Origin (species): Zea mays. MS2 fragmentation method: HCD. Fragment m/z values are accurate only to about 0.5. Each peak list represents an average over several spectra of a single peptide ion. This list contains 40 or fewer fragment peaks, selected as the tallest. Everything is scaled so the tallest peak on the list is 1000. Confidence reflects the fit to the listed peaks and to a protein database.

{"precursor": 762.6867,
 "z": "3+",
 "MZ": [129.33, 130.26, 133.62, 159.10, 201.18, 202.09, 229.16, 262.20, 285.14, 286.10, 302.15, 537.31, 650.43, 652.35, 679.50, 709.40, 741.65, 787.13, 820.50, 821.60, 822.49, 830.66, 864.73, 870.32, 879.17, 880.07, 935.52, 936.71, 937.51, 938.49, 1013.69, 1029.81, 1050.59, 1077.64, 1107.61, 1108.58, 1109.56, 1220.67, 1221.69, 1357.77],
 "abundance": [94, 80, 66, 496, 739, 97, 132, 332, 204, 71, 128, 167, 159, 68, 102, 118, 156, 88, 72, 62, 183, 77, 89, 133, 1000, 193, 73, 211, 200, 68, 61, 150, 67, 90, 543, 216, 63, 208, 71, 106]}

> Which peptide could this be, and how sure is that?
DIWDPSSQHIGIDINSMDSR
Estimated confidence: almost certain, 99%

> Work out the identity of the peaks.
159.10 immonium W, 201.18 a2, 229.16 b2, 262.20 y2, 679.50 y12²⁺, 709.40 y6, 787.13 y14²⁺, 822.49 y7, 830.66 y15²⁺, 879.17 y16²⁺, 936.71 y17²⁺, 937.51 y8, 938.49 y8 M+1, 1029.81 y18²⁺, 1050.59 y9, 1107.61 y10, 1108.58 y10 M+1, 1220.67 y11, 1221.69 y11 M+1, 1357.77 y12

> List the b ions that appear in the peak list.
b2.

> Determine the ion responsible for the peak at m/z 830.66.
The peak at m/z 830.66 comes from y15²⁺, that is, the last 15 residues (SSQHIGIDINSMDSR), charge 2+.

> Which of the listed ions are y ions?
y2, y6, y7, y8, y9, y10, y11, y12, y14, y15, y16, y17 and y18.